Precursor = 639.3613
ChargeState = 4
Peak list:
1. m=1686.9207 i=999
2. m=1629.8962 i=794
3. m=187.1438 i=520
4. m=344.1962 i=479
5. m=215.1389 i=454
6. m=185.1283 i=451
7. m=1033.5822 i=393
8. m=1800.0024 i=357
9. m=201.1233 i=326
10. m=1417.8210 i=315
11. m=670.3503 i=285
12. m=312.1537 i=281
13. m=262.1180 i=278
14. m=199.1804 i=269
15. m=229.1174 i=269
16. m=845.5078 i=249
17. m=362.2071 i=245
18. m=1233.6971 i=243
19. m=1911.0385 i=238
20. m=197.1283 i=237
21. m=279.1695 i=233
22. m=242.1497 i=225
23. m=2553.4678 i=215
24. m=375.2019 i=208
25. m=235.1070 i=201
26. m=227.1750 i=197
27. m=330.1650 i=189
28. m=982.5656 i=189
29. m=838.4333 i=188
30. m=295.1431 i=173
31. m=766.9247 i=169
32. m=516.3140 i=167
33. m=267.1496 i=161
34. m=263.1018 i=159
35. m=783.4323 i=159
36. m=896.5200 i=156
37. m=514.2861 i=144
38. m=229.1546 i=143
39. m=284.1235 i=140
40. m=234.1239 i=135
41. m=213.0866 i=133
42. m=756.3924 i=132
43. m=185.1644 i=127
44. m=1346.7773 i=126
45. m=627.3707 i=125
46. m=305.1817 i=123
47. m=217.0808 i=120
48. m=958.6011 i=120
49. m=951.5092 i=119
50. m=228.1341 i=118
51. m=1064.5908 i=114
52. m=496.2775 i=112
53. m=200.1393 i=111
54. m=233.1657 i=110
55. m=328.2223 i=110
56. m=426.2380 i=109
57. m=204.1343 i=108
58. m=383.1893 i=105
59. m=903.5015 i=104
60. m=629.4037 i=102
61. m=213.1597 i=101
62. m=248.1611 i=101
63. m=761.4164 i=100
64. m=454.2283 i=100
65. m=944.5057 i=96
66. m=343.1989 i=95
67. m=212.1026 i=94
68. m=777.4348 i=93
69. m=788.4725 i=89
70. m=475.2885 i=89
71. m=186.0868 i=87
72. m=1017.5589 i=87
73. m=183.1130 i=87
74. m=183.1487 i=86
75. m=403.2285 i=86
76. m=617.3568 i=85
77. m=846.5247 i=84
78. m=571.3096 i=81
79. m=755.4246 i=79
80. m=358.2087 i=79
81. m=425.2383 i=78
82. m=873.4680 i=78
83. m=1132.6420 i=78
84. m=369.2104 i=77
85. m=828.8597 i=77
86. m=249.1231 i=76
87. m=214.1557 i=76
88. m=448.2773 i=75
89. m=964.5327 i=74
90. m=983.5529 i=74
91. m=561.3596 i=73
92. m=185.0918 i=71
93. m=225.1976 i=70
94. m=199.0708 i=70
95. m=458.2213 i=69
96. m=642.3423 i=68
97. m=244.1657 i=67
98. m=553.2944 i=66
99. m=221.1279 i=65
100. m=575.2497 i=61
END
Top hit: ALLDTLQLGPDALTVHLIH(cam)EVTK
Estimated confidence: low, 50%
Runners-up: ALLDTLQLGPDALTVHLIHE(cam)VTK (very low, 20%); ALLDTLQLGPDALTVHLIHEVTK(cam) (very low, 5%); something unlisted (very low, 25%)
Precursor neutral mass: 2553.416 Da
Explained peaks (best match): 1686.9207 [y15], 1629.8962 [y14], 185.1283 [b2], 1033.5822 [y8], 1800.0024 [y16], 1417.8210 [y12], 670.3503 [y5], 312.1537 [internal LDT-H2O], 1233.6971 [y10], 1911.0385 [y17-NH3], 330.1650 [internal LDT], 766.9247 [y13++], 783.4323 [y6], 896.5200 [y7], 514.2861 [b5], 284.1235 [internal PDA], 1346.7773 [y11], 627.3707 [b6], 496.2775 [b5-H2O], 383.1893 [internal LGPD], 248.1611 [y2], 343.1989 [internal TLQ], 617.3568 [y10++], 755.4246 [b7], 1132.6420 [y9], 964.5327 [y17++], 458.2213 [internal DTLQ]

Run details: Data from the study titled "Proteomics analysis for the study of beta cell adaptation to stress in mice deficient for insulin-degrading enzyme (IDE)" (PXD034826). Organism(s): Mus musculus. Recorded for this sample: strain: NOD; material: pancreatic islets. The protease here was trypsin. Mass spectrometer: timsTOF. Fragments with a clear isotope pattern were recalculated as singly charged ions.